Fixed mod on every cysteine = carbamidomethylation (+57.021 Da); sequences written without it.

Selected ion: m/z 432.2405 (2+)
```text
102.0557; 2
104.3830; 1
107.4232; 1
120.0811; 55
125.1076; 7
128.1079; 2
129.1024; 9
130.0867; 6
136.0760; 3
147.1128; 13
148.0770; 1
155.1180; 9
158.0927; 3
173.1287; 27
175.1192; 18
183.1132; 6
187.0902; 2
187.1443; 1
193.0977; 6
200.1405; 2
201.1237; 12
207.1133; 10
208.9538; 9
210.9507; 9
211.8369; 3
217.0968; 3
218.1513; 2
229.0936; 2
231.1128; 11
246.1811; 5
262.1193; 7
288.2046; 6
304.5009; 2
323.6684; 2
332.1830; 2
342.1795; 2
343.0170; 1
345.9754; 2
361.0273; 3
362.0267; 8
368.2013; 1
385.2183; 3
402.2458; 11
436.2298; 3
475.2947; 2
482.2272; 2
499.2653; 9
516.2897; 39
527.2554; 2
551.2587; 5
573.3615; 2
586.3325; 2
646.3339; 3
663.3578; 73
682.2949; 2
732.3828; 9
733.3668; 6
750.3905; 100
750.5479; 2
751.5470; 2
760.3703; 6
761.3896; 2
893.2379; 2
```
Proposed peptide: LSFNNIR (prob. 0.99)
Formula: C38H62N12O11
Theoretical neutral mass: 862.4661 Da
Precursor error: +0.4 ppm
Bonds covered: 6 of 6
Neutral mass: 862.466 Da
Stretches of unproven order: none
Ion assignments: 120.0811 is imm F, 158.0927 is y1-NH3+, 173.1287 is a2+, 175.1192 is y1+, 183.1132 is b2-H2O+, 201.1237 is b2+, 229.0936 is NN internal, 262.1193 is FN internal, 288.2046 is y2+, 323.6684 is y5-NH3++, 332.1830 is y5++, 342.1795 is NNI internal, 385.2183 is y3-NH3+, 402.2458 is y3+, 499.2653 is y4-NH3+, 516.2897 is y4+, 646.3339 is y5-NH3+, 663.3578 is y5+, 732.3828 is y6-H2O+, 733.3668 is y6-NH3+, 750.3905 is y6+

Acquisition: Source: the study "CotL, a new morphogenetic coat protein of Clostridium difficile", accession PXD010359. The biological source of the sample is Clostridioides difficile 630. Conditions of this sample: strain: 630; material: spores; extract: total spore proteins, urea 8 M. Protease for the digest: trypsin. These are HCD spectra acquired on Q Exactive HF.